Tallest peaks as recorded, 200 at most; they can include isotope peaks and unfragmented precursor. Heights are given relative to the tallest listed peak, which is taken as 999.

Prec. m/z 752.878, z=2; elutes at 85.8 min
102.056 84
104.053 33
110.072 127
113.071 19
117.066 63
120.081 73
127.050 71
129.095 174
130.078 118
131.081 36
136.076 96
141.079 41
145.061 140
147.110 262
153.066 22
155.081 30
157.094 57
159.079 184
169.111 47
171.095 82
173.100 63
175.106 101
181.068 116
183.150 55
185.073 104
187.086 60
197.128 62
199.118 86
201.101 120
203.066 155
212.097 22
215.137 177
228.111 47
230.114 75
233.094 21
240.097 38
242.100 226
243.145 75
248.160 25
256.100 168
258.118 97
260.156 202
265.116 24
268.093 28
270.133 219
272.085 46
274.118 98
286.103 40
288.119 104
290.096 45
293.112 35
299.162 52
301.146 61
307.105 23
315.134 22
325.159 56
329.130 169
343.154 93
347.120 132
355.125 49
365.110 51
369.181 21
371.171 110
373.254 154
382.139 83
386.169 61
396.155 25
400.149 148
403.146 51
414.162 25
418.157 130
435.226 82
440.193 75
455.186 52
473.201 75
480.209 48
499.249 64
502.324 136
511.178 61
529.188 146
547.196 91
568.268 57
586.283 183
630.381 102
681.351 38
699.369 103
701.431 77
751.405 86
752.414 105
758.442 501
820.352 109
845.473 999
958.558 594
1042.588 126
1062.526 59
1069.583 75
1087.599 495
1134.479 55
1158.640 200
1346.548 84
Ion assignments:
502.324	y4
630.381	y5
758.442	y7
845.473	y8
958.558	y9
1087.599	y10
1158.640	y11
145.061	b2
347.120	b4
418.157	b5
547.196	b6
1069.583	y10-H2O
127.050	b2-H2O
400.149	b5-H2O
529.188	b6-H2O
117.066	a2
203.066	int SN(deam)
288.119	int SAE
290.096	int SN(deam)S
386.169	int GAQE
403.146	int N(deam)SAE
102.056	immonium E
Best candidate: GSN(deam)SAELSGAQELLK
Conf.: confident
Could also be: none found
Monoisotopic mass: 1503.7417 Da | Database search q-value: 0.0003 | Protein: Gelsolin (GSN, O93510) | Residues: 605-619 | Measured neutral mass: 1503.741 Da | Order not shown by the fragments: G1-S2, N3-S4, G9-A10, E12-K15

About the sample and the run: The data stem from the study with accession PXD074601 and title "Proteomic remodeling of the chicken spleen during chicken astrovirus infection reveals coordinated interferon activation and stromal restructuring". The sample was obtained from Gallus gallus. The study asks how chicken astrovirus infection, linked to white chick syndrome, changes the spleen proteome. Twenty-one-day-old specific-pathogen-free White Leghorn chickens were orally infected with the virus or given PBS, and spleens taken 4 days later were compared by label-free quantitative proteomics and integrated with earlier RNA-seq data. Recorded for this sample: strain: specific-pathogen-free White Leghorn; material: spleen; time: 4 days post-infection. Digestion of the proteins employed trypsin. The peptides were measured on Q Exactive.